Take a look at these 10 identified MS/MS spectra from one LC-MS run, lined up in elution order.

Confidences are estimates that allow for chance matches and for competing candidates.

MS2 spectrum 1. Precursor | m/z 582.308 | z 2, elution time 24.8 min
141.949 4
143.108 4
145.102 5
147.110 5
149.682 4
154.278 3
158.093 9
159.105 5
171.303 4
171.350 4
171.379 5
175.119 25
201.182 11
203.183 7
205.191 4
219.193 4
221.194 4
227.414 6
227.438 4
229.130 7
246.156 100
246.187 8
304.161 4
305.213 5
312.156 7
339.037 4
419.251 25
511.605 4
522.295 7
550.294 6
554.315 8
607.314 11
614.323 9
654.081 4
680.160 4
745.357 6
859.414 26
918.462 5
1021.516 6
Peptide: [+304.2054]-NMGPVDAR (98%)
Mods: an iTRAQ 8-plex tag on the N-terminus
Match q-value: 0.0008
Observed mass: 1162.601 Da
Identified fragments:
141.949 4 ?
143.108 4 ?
145.102 5 ?
147.110 5 ?
149.682 4 ?
154.278 3 ?
158.093 9 y1-NH3
159.105 5 ?
171.303 4 ?
171.350 4 ?
171.379 5 ?
175.119 25 y1
201.182 11 ?
203.183 7 ?
205.191 4 ?
219.193 4 ?
221.194 4 ?
227.414 6 ?
227.438 4 ?
229.130 7 y2-NH3
246.156 100 y2
246.187 8 ?
304.161 4 ?
305.213 5 cleaved tag
312.156 7 internal-PVD
339.037 4 ?
419.251 25 b1
511.605 4 ?
522.295 7 a2
550.294 6 b2
554.315 8 ?
607.314 11 b3
614.323 9 y6
654.081 4 ?
680.160 4 ?
745.357 6 y7
859.414 26 ?
918.462 5 b6
1021.516 6 ?

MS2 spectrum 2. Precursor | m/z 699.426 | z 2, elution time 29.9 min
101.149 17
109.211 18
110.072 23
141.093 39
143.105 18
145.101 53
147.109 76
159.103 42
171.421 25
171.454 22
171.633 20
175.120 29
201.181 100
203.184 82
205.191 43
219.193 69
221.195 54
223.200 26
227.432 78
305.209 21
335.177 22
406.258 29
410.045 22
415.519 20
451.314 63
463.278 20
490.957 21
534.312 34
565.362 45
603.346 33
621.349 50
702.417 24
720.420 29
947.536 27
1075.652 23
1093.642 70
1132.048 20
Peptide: [+304.2054]-TGASVLNK[+304.2054] (99%)
Mods: an iTRAQ 8-plex tag on the N-terminus and an iTRAQ 8-plex tag on K8
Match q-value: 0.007
Observed mass: 1396.837 Da
Identified fragments:
101.149 17 ?
109.211 18 ?
110.072 23 ?
141.093 39 ?
143.105 18 ?
145.101 53 ?
147.109 76 ?
159.103 42 ?
171.421 25 ?
171.454 22 ?
171.633 20 ?
175.120 29 ?
201.181 100 ?
203.184 82 ?
205.191 43 ?
219.193 69 ?
221.195 54 ?
223.200 26 ?
227.432 78 ?
305.209 21 cleaved tag
335.177 22 ?
406.258 29 b1
410.045 22 ?
415.519 20 ?
451.314 63 y1
463.278 20 b2
490.957 21 ?
534.312 34 b3
565.362 45 y2
603.346 33 b4-H2O
621.349 50 b4
702.417 24 b5-H2O
720.420 29 b5
947.536 27 b7
1075.652 23 ?
1093.642 70 ?
1132.048 20 ?

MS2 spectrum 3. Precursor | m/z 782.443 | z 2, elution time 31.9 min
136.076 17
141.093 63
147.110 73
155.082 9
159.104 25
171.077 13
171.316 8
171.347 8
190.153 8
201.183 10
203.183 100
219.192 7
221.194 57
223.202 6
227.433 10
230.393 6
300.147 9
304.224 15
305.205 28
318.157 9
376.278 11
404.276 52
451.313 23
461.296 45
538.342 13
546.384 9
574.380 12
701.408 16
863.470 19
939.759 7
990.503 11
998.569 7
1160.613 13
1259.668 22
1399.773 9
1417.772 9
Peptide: [+304.2054]-VGISSDYSK[+304.2054] (99%)
Mods: an iTRAQ 8-plex tag on the N-terminus and an iTRAQ 8-plex tag on K9
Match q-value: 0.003
Protein: Immunoglobulin C1-set domain-containing protein (A0A8C2P6J0)
Observed mass: 1562.871 Da
Identified fragments:
136.076 17 imm. Y
141.093 63 ?
147.110 73 ?
155.082 9 ?
159.104 25 ?
171.077 13 ?
171.316 8 ?
171.347 8 ?
190.153 8 ?
201.183 10 ?
203.183 100 ?
219.192 7 ?
221.194 57 ?
223.202 6 ?
227.433 10 ?
230.393 6 ?
300.147 9 ?
304.224 15 ?
305.205 28 ?
318.157 9 ?
376.278 11 a1
404.276 52 b1
451.313 23 y1
461.296 45 b2
538.342 13 y2
546.384 9 a3
574.380 12 b3
701.408 16 y3
863.470 19 b6
939.759 7 ?
990.503 11 y6
998.569 7 ?
1160.613 13 y8
1259.668 22 ?
1399.773 9 ?
1417.772 9 ?

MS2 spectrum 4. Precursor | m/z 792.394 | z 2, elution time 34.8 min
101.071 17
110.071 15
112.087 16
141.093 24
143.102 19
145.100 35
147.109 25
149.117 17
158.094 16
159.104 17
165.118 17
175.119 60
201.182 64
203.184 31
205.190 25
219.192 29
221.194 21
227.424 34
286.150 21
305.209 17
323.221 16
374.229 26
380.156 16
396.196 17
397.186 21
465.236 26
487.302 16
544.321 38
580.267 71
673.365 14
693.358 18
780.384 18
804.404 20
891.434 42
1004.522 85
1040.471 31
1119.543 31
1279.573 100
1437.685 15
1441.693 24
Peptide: [+304.2054]-C[+57.0215]DISMEIQQR (99%)
Mods: an iTRAQ 8-plex tag on the N-terminus and carbamidomethylation on C1
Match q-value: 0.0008
Protein: Protein PML (PML, A0A8C2P6G4)
Observed mass: 1582.773 Da
Identified fragments:
101.071 17 imm. Q
110.071 15 ?
112.087 16 imm. R-NH3
141.093 24 ?
143.102 19 ?
145.100 35 ?
147.109 25 ?
149.117 17 ?
158.094 16 y1-NH3
159.104 17 ?
165.118 17 ?
175.119 60 y1
201.182 64 ?
203.184 31 ?
205.190 25 ?
219.192 29 ?
221.194 21 ?
227.424 34 ?
286.150 21 y2-NH3
305.209 17 ?
323.221 16 ?
374.229 26 ?
380.156 16 ?
396.196 17 ?
397.186 21 ?
465.236 26 ?
487.302 16 ?
544.321 38 y4
580.267 71 b2
673.365 14 y5
693.358 18 b3
780.384 18 b4
804.404 20 y6
891.434 42 y7
1004.522 85 y8
1040.471 31 b6
1119.543 31 y9
1279.573 100 ?
1437.685 15 ?
1441.693 24 ?

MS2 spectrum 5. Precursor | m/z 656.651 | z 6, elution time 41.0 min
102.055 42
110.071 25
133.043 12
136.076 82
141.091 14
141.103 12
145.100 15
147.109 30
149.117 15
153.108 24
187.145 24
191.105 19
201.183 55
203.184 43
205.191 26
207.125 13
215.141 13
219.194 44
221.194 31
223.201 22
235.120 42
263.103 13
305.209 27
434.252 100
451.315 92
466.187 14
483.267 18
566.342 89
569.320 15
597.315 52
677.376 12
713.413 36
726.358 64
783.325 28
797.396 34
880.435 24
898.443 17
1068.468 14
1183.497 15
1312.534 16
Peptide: [+304.2054]-EYEATLEDC[+57.0215]C[+57.0215]AK[+304.2054]EDPHAC[+57.0215]YATVFDK[+304.2054] (90%)
Mods: an iTRAQ 8-plex tag on the N-terminus, carbamidomethylation on C9, carbamidomethylation on C10, an iTRAQ 8-plex tag on K12, carbamidomethylation on C18 and an iTRAQ 8-plex tag on K25
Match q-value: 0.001
Observed mass: 3933.862 Da
Identified fragments:
102.055 42 imm. E
110.071 25 imm. H
133.043 12 imm. C(cam)
136.076 82 imm. Y
141.091 14 ?
141.103 12 ?
145.100 15 ?
147.109 30 ?
149.117 15 ?
153.108 24 ?
187.145 24 ?
191.105 19 ?
201.183 55 ?
203.184 43 ?
205.191 26 ?
207.125 13 internal-PH-CO
215.141 13 ?
219.194 44 ?
221.194 31 ?
223.201 22 ?
235.120 42 internal-PH
263.103 13 internal-FD
305.209 27 cleaved tag
434.252 100 b1
451.315 92 y1
466.187 14 internal-PHAC[+57.0215]
483.267 18 ?
566.342 89 y2
569.320 15 a2
597.315 52 b2
677.376 12 internal-K[+304.2054]ED
713.413 36 y3
726.358 64 b3
783.325 28 ?
797.396 34 b4
880.435 24 b5-H2O
898.443 17 b5
1068.468 14 ?
1183.497 15 ?
1312.534 16 ?

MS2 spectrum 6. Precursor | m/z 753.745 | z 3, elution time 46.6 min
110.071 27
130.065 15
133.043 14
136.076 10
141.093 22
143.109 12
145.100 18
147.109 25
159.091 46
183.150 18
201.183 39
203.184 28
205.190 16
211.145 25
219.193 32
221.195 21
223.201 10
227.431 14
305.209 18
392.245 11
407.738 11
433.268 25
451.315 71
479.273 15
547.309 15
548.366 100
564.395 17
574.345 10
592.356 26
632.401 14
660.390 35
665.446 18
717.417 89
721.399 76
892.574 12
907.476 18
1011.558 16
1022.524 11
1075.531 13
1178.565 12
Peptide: [+304.2054]-SSLEWNSC[+57.0215]VVQTLK[+304.2054] (99%)
Mods: an iTRAQ 8-plex tag on the N-terminus, carbamidomethylation on C8 and an iTRAQ 8-plex tag on K14
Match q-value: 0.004
Observed mass: 2258.213 Da
Identified fragments:
110.071 27 ?
130.065 15 ?
133.043 14 imm. C(cam)
136.076 10 ?
141.093 22 ?
143.109 12 ?
145.100 18 ?
147.109 25 ?
159.091 46 imm. W
183.150 18 ?
201.183 39 ?
203.184 28 ?
205.190 16 ?
211.145 25 ?
219.193 32 ?
221.195 21 ?
223.201 10 ?
227.431 14 ?
305.209 18 cleaved tag
392.245 11 b1
407.738 11 ?
433.268 25 ?
451.315 71 y1
479.273 15 b2
547.309 15 ?
548.366 100 ?
564.395 17 y2
574.345 10 b3-H2O
592.356 26 b3
632.401 14 ?
660.390 35 ?
665.446 18 y3
717.417 89 ?
721.399 76 b4
892.574 12 y5
907.476 18 b5
1011.558 16 ?
1022.524 11 ?
1075.531 13 ?
1178.565 12 ?

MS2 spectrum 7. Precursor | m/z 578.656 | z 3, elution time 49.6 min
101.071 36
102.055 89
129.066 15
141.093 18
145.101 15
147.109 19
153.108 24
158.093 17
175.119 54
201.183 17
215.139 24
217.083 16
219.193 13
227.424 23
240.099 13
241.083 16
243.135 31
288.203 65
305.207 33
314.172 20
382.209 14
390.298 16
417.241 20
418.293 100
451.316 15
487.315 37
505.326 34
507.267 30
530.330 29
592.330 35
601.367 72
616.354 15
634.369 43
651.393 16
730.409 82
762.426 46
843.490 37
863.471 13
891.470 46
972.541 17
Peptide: [+304.2054]-LSEQELEALELR (99%)
Mods: an iTRAQ 8-plex tag on the N-terminus
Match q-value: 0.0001
Protein: RNA-binding protein 5 (RBM5, A0A452F4Y6)
Observed mass: 1732.946 Da
Identified fragments:
101.071 36 imm. Q
102.055 89 imm. E
129.066 15 ?
141.093 18 ?
145.101 15 ?
147.109 19 ?
153.108 24 ?
158.093 17 y1-NH3
175.119 54 y1
201.183 17 ?
215.139 24 internal-EL-CO
217.083 16 internal-SE
219.193 13 ?
227.424 23 ?
240.099 13 ?
241.083 16 ?
243.135 31 internal-EL
288.203 65 y2
305.207 33 ?
314.172 20 internal-LEA
382.209 14 ?
390.298 16 a1
417.241 20 y3
418.293 100 b1
451.316 15 ?
487.315 37 b2-H2O
505.326 34 b2
507.267 30 ?
530.330 29 y4
592.330 35 ?
601.367 72 y5
616.354 15 b3-H2O
634.369 43 b3
651.393 16 ?
730.409 82 y6
762.426 46 b4
843.490 37 y7
863.471 13 a5
891.470 46 b5
972.541 17 y8

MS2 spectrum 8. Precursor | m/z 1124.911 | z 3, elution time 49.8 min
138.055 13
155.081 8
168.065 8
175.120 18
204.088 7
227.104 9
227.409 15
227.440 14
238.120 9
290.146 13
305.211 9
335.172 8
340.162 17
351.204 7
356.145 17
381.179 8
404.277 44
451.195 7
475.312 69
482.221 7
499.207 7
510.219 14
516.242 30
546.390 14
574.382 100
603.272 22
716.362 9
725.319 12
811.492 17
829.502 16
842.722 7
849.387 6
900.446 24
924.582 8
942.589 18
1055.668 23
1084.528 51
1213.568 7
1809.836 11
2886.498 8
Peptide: [+304.2054]-VAVPASILPGPEEPGGQQQEPSPSLSPEDR (90%)
Mods: an iTRAQ 8-plex tag on the N-terminus
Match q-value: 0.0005
Protein: Nestin (NES, A0A452G757)
Observed mass: 3371.711 Da
Identified fragments:
138.055 13 ?
155.081 8 internal-PG
168.065 8 ?
175.120 18 y1
204.088 7 ?
227.104 9 internal-PE
227.409 15 ?
227.440 14 ?
238.120 9 ?
290.146 13 y2
305.211 9 cleaved tag
335.172 8 ?
340.162 17 internal-PGGQ
351.204 7 ?
356.145 17 internal-PEE
381.179 8 internal-PGPE
404.277 44 b1
451.195 7 ?
475.312 69 b2
482.221 7 ?
499.207 7 y4-NH3
510.219 14 internal-PGPEE
516.242 30 y4
546.390 14 a3
574.382 100 b3
603.272 22 y5
716.362 9 y6
725.319 12 ?
811.492 17 b6-H2O
829.502 16 b6
842.722 7 ?
849.387 6 ?
900.446 24 y8
924.582 8 b7-H2O
942.589 18 b7
1055.668 23 b8
1084.528 51 y10
1213.568 7 y11
1809.836 11 ?
2886.498 8 ?

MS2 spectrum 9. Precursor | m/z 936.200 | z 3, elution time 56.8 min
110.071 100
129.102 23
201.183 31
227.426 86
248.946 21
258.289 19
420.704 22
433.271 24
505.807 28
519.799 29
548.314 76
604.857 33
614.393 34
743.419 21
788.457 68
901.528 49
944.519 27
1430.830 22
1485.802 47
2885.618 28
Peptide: [+304.2054]-QQLNIHGLLPPSFISQDVQVLR (90%)
Mods: an iTRAQ 8-plex tag on the N-terminus
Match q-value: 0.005
Observed mass: 2805.578 Da
Identified fragments:
110.071 100 imm. H
129.102 23 ?
201.183 31 ?
227.426 86 ?
248.946 21 ?
258.289 19 ?
420.704 22 ?
433.271 24 b1
505.807 28 ?
519.799 29 b6(2+)
548.314 76 b7(2+)
604.857 33 b8(2+)
614.393 34 y5
743.419 21 y13(2+)
788.457 68 b4
901.528 49 b5
944.519 27 y8
1430.830 22 ?
1485.802 47 y13
2885.618 28 ?

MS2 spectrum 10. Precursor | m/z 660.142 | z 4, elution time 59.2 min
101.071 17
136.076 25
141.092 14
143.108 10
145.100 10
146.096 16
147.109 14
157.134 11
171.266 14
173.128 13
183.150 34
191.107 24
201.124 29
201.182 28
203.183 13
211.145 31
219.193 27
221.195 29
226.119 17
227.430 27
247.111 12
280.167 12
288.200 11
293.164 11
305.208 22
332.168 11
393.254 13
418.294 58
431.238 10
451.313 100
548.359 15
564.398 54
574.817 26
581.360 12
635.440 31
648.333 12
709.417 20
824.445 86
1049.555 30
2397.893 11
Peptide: [+304.2054]-IYQDPQVM[+15.9949]LAPLISIALK[+304.2054] (90%)
Mods: an iTRAQ 8-plex tag on the N-terminus, oxidation on M8 and an iTRAQ 8-plex tag on K18
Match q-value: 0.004
Observed mass: 2636.539 Da
Identified fragments:
101.071 17 imm. Q
136.076 25 imm. Y
141.092 14 ?
143.108 10 ?
145.100 10 ?
146.096 16 ?
147.109 14 ?
157.134 11 ?
171.266 14 ?
173.128 13 internal-IS-CO
183.150 34 internal-PL-CO
191.107 24 ?
201.124 29 internal-IS
201.182 28 ?
203.183 13 ?
211.145 31 internal-PL
219.193 27 ?
221.195 29 ?
226.119 17 internal-PQ
227.430 27 ?
247.111 12 internal-VM[+15.9949]
280.167 12 ?
288.200 11 ?
293.164 11 ?
305.208 22 ?
332.168 11 ?
393.254 13 ?
418.294 58 b1
431.238 10 ?
451.313 100 y1
548.359 15 ?
564.398 54 y2
574.817 26 ?
581.360 12 b2
635.440 31 y3
648.333 12 ?
709.417 20 b3
824.445 86 b4
1049.555 30 b6
2397.893 11 ?

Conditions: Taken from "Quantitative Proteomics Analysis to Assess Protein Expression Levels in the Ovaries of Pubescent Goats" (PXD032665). The biological source of the sample is Capra hircus. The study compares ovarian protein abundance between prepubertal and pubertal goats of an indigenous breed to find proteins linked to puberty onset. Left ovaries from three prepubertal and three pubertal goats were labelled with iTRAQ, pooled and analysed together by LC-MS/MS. Proteins were cut into peptides with trypsin. MS/MS acquired on Q Exactive HF.